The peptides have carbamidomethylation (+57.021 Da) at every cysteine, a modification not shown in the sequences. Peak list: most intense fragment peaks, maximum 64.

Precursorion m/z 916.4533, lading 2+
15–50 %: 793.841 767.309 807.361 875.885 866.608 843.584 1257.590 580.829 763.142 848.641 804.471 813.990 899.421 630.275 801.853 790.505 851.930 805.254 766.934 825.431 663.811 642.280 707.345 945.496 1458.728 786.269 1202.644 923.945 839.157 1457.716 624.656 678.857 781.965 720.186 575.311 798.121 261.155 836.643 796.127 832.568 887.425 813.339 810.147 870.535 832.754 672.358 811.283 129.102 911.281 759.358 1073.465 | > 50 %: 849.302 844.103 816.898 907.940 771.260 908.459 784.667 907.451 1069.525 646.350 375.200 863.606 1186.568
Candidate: AKDEADEKDAIATVNNK
Assignment confidence: 0.99
Modifications: none | Elemental formula: C75H126N22O31 | Theoretical neutral mass: 1830.8959 Da | Intensity explained: 28% | Bonds covered: 8 of 16 | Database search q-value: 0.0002 | Precursor neutral mass: 1830.892 Da | Stretches of unproven order: A1-K2, D3-D6, E7-K8, D9-A10, T13-V14, N16-K17
Annotation: 261.155: y2, 375.200: y3, 575.311: y5, 646.350: y6, 945.496: y9, 1202.644: y11, 816.898: y15^2, 630.275: b6, 887.425: b8, 1073.465: b10, 1186.568: b11, 1257.590: b12, 1457.716: b14, 129.102: y1-18, 907.451: precursor-18^2, 907.940: precursor-17^2, 1458.728: b14 iso1

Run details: Proteins were digested with trypsin. The spectra come from LTQ Orbitrap Elite, and fragmentation was by HCD.